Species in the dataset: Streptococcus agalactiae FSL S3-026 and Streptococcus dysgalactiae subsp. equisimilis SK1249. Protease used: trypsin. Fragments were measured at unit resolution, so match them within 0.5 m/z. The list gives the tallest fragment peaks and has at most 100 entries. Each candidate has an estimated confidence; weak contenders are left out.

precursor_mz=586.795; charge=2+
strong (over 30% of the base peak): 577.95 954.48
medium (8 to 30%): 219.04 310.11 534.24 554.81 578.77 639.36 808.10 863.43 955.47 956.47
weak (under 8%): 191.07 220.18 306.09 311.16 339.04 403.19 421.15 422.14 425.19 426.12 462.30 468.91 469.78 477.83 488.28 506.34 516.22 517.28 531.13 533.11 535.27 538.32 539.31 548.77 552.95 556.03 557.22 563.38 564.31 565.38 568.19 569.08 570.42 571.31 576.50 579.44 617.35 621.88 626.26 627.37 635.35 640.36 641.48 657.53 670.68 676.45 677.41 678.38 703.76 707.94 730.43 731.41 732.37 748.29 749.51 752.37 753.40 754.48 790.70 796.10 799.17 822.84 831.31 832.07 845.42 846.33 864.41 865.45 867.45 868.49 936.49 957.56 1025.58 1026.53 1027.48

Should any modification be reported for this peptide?
None to report.

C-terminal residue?
Residue: lysine (K).

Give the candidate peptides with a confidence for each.
* FASDITLDYK | confident, 99%

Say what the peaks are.
191.07: a2 | 219.04: b2 | 306.09: b3 | 310.11: y2 | 421.15: b4 | 425.19: y3 | 426.12: y3 M+1 | 477.83: y8²⁺ | 516.22: b5-H2O | 534.24: b5 | 535.27: b5 M+1 | 538.32: y4 | 539.31: y4 M+1 | 577.95: precursor-H2O²⁺ | 635.35: b6 | 639.36: y5 | 640.36: y5 M+1 | 730.43: b7-H2O | 748.29: b7 | 752.37: y6 | 753.40: y6 M+1 | 845.42: b8-H2O | 863.43: b8 | 864.41: b8 M+1 | 867.45: y7 | 868.49: y7 M+1 | 954.48: y8 | 955.47: y8 M+1 | 1025.58: y9 | 1026.53: b9 | 1027.48: b9 M+1

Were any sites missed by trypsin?
None were missed.

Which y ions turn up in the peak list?
y2, y3, y4, y5, y6, y7, y8 and y9.

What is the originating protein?
Phosphocarrier protein HPr (ptsH, R4Z8Y7, Streptococcus agalactiae), residues 29 to 38; the same sequence is also encoded elsewhere (other genes: 1).